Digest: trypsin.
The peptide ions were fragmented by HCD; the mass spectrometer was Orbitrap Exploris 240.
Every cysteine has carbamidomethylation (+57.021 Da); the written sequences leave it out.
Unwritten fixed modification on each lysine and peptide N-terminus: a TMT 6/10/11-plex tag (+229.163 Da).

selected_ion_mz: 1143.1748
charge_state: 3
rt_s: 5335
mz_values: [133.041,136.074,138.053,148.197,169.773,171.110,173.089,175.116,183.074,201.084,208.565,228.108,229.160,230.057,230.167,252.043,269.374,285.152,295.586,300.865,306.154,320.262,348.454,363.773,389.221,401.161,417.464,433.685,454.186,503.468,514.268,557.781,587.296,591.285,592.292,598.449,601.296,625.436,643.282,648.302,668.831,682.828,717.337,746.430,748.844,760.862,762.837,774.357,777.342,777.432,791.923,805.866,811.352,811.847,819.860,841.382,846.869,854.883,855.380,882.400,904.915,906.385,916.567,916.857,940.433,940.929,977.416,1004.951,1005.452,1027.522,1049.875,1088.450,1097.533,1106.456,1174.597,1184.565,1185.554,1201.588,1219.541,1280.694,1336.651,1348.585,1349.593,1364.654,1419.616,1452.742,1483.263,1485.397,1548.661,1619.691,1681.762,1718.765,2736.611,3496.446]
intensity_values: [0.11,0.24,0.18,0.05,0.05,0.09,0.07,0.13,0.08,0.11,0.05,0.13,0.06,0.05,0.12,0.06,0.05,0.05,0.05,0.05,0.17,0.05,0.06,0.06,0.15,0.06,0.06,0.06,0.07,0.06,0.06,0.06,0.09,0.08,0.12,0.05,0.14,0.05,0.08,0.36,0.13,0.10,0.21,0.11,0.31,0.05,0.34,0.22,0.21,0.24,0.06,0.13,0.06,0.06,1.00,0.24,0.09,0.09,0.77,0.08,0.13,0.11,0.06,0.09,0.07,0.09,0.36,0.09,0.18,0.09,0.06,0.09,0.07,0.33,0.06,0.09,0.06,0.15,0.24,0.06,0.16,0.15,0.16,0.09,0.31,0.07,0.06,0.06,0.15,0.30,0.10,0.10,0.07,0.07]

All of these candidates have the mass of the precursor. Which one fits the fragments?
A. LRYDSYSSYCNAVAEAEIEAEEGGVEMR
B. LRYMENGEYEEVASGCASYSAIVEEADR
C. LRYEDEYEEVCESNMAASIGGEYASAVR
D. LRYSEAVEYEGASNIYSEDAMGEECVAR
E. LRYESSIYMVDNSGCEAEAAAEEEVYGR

A = LRYDSYSSYCNAVAEAEIEAEEGGVEMR. How many b and y ions does each candidate match? 26 for A, 1 for B, 1 for C, 1 for D and 1 for E.

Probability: 99%
Identified fragments: y1 +R (175.116) | y2 +M (306.154) | y5 +GVE (591.285) | y6 +G (648.302) | y7 +E (777.342) | y8 +E (906.385) | y9 +A (977.416) | y10 +E (1106.456) | y11 +I (1219.541) | y12 +E (1348.585) | y13 +A (1419.616) | y14 +E (1548.661) | y15 +A (1619.691) | y16 +V (1718.765) | b4 (777.432) | b4^2 (389.221) | b6 +SY (1027.522) | b6^2 (514.268) | b7^2 +S (557.781) | b8 +S (1201.588) | b8^2 (601.296) | b9 +Y (1364.654) | b9^2 (682.828) | b10^2 +C (762.837) | b11^2 +N (819.860) | b12^2 +A (855.380) | b13^2 +V (904.915) | b14^2 +A (940.433) | b15^2 +E (1004.951) | y10-18 (1088.450) | b7-17 (1097.533) | b8-17 (1184.565) | b8-18^2 (592.292) | b11-17^2 (811.352) | b12-17^2 (846.869) | a9 (1336.651) | AV internal (171.110) | AE-28 internal (173.089) | AE-18 internal (183.074) | AE internal (201.084) | NAV internal (285.152) | AEAE internal (401.161) | Imm-C(cam) (133.041) | Imm-Y (136.074) | whole tag (230.167) | b11-17^2 iso1 (811.847) | b14^2 iso1 (940.929) | b15^2 iso1 (1005.452) | y12 iso1 (1349.593)